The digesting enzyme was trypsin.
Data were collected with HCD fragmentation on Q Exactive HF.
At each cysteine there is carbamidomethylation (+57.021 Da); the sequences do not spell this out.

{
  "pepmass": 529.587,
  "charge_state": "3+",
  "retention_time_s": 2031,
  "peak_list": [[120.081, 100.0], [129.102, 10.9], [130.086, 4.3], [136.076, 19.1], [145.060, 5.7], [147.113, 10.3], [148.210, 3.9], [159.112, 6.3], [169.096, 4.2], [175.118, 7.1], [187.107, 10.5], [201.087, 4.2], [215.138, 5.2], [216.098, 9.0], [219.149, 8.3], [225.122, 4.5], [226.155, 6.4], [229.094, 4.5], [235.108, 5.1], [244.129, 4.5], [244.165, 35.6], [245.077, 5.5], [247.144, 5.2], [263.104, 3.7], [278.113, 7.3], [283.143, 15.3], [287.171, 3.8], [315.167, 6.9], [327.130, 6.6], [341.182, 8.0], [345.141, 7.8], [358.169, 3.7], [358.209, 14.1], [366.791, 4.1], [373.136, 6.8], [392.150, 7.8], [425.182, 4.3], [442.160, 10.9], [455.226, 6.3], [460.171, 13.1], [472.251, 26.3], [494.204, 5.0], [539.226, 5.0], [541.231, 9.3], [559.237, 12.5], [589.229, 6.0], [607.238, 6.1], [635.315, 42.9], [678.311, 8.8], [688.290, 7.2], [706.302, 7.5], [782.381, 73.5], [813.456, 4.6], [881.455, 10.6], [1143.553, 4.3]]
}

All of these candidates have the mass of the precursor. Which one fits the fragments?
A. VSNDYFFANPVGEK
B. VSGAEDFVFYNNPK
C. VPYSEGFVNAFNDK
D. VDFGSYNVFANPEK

Answer: B

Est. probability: 99%
Peak assignments: Imm-F 120.081; y6 782.381; y5 635.315; y2 244.165; y4 472.251; Imm-Y 136.076; y3 358.209; b6 559.237; y1-H2O 129.102; y7 881.455; b2 187.107; y1 147.113; b6-H2O 541.231; int SGA 216.098; a7 678.311; int FV-CO 219.149; y3-NH3 341.182; int SGAE 345.141; b7 706.302; int YN 278.113; b7-H2O 688.290; b4 315.167; int GAED 373.136; y2-H2O 226.155; a2 159.112; y4-NH3 455.226; int SG 145.060; int ED 245.077; int FV 247.144; int DF-CO 235.108; int FYNN 539.226; b3 244.129; int NN 229.094; y9 1143.553; y1-NH3 130.086; int FYN 425.182; b2-H2O 169.096; int AE 201.087; a4 287.171; int DF 263.104